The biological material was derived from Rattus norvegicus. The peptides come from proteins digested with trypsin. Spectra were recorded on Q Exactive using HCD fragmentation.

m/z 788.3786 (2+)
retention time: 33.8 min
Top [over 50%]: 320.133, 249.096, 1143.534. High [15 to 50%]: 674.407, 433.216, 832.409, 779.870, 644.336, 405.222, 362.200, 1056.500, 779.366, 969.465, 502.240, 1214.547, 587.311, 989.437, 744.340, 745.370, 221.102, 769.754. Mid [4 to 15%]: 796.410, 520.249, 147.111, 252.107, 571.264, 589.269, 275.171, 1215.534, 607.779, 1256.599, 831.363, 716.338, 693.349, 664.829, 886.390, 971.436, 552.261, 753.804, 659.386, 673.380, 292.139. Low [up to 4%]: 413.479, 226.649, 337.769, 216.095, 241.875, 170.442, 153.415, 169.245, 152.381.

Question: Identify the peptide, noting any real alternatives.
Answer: [Gln->pyro-Glu]-QHALSSHSTGPQSQK, probability 99%

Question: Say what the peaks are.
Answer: y1 (147.11), y2 (275.17), y3 (362.20), y5 (587.31), y6 (644.34), y7 (745.37), y8 (832.41), y9 (969.47), y10 (1056.50), y11 (1143.53), y12 (1256.60), b2 (249.10), b3 (320.13), b4 (433.22), b5 (520.25), b7 (744.34), b8 (831.36), b10 (989.44), b12 (1214.55), b12(2+) (607.78), b5-H2O (502.24), b6-H2O (589.27), b10-H2O (971.44), a2 (221.10), a3 (292.14), a4 (405.22), a7 (716.34), prec-H2O(2+) (779.37), prec-NH3(2+) (779.87), int(QS) (216.10)

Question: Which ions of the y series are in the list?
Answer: y1, y2, y3, y5, y6, y7, y8, y9, y10, y11 and y12.

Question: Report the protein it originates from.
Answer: ubiquitinyl hydrolase 1 (Otud4, A0ABK0LA32), residues 388 to 402 (shared; other genes: 1).